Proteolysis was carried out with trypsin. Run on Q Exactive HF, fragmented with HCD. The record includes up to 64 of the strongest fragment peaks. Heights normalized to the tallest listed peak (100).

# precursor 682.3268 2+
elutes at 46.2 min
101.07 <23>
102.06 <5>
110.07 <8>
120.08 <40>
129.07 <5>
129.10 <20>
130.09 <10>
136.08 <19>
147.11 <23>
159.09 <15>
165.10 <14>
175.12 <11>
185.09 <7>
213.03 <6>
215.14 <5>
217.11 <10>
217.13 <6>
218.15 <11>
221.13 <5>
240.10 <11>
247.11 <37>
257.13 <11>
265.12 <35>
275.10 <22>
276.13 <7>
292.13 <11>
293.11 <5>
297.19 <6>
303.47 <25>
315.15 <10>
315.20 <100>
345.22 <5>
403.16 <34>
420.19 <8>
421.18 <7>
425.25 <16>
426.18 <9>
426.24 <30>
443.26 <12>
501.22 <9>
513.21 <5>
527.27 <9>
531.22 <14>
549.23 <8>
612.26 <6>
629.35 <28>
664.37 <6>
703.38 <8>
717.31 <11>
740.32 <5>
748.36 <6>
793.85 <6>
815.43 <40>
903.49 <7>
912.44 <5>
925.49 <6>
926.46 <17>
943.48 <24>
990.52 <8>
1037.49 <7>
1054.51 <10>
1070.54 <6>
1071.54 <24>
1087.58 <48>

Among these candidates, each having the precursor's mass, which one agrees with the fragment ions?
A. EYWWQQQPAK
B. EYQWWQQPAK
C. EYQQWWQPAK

C: EYQQWWQPAK.

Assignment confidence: very high
Explained peaks:
imm(Q)	101.07
a1	102.06
y1-H2O	129.10
y1-NH3	130.09
imm(Y)	136.08
y1	147.11
imm(W)	159.09
y2	218.15
int(QQ)	257.13
a2	265.12
b2-H2O	275.10
int(YQ)	292.13
b2	293.11
y3-H2O	297.19
int(QW)	315.15
y3	315.20
b3-H2O	403.16
int(YQQ)	420.19
b3	421.18
y4-H2O	425.25
y4-NH3	426.24
y4	443.26
b4-H2O	531.22
b4	549.23
y5	629.35
b5-H2O	717.31
y6	815.43
y7-NH3	926.46
y7	943.48
y8-NH3	1054.51
y8	1071.54